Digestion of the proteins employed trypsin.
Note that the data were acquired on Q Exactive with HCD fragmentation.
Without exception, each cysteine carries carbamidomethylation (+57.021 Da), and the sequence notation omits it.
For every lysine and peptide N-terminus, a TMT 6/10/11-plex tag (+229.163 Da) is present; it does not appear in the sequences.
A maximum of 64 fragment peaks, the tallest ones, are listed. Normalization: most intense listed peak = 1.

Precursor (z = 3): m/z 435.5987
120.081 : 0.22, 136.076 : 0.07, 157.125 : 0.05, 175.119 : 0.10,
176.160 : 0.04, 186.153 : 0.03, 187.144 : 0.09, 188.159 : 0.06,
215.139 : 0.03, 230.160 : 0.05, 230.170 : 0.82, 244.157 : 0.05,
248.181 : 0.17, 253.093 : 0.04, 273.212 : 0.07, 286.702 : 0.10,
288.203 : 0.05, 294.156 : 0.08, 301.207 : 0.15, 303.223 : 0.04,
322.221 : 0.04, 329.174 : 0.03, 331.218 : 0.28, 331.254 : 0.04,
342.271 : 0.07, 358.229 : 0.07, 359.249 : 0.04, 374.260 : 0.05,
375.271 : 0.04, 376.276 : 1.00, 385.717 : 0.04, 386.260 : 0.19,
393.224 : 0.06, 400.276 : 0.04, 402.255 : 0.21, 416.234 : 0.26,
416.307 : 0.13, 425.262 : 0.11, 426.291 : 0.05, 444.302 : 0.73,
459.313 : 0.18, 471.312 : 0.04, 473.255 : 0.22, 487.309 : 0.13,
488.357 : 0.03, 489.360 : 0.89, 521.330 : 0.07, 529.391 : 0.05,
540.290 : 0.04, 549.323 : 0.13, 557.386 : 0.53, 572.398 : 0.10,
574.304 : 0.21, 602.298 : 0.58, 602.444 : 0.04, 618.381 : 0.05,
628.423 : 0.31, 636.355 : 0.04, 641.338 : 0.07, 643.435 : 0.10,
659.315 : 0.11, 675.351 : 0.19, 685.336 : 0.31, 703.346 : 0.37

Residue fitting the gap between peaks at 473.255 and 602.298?
The interval measures 129.043 and matches glutamate (E), residue mass 129.043.

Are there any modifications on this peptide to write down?
No modification to report.

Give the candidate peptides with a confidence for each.
ADGETILK - 0.99

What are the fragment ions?
230.17 (whole tag); 273.21 (a1); 301.21 (b1); 359.25 (y1-17); 376.28 (y1); 416.23 (b2); 473.26 (b3); 489.36 (y2); 574.30 (a4); 602.30 (b4); 602.44 (y3); 675.35 (a5); 685.34 (b5-18); 703.35 (b5)

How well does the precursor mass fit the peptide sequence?
The calculated value is m/z 435.5990, and the resulting error is -0.8 ppm.

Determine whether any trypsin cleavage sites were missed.
Missed sites: 0.

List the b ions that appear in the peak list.
b1, b2, b3, b4 and b5.